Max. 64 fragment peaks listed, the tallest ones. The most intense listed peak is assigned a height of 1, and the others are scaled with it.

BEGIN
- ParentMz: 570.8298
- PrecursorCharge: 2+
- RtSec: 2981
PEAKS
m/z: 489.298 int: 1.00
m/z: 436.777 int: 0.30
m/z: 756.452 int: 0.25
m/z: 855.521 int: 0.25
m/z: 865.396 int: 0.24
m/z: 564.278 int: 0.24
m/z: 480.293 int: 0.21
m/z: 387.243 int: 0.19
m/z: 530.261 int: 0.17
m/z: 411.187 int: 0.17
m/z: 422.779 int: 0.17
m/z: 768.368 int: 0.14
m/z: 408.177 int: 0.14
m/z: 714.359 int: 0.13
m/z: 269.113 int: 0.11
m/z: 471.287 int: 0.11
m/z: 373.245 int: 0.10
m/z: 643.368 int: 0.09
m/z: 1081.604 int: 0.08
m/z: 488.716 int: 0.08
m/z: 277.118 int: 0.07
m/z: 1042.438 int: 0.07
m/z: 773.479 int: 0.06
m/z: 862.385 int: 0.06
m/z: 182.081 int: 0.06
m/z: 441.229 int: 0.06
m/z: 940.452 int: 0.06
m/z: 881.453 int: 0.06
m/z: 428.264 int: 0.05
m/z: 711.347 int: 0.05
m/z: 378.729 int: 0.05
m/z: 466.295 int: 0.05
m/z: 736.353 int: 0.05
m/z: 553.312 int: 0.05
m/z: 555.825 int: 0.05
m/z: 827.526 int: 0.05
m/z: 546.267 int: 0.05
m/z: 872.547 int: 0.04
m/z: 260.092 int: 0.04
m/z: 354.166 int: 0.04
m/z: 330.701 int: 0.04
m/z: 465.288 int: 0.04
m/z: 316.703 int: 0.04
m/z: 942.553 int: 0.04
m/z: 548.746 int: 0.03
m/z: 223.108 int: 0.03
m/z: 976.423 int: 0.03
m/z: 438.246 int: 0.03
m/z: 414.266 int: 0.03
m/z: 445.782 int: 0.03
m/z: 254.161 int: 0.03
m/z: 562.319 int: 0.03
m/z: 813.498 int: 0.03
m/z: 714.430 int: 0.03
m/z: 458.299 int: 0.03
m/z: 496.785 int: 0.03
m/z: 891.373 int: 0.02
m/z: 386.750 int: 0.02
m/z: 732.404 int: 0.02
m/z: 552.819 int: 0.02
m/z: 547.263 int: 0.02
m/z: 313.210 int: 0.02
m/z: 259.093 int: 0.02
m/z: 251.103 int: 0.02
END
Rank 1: RRLSFLVSY
Match confidence: 99%
Alternatives: n/a
Modifications: none
Formula: C53H85N15O13
Calculated mass: 1139.6451 Da
Precursor error: -0.1 ppm
Matched intensity: 33%
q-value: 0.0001
Ion assignments:
* 436.777 = b7++
* 756.452 = b6-NH3+
* 855.521 = b7-NH3+
* 480.293 = b8++
* 387.243 = b6++
* 269.113 = y2+
* 471.287 = b8-H2O++
* 643.368 = b5-NH3+
* 773.479 = b6+
* 182.081 = y1+
* 428.264 = b7-NH3++
* 378.729 = b6-NH3++
* 872.547 = b7+
* 330.701 = b5++
* 942.553 = b8-NH3+
* 562.319 = p-NH3++
* 313.210 = b2+
* 251.103 = y2-H2O+

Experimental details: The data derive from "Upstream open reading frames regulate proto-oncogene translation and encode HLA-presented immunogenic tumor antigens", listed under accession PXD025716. The sample under study is from Homo sapiens. Digestion enzyme: none used. The spectra were recorded with CID fragmentation.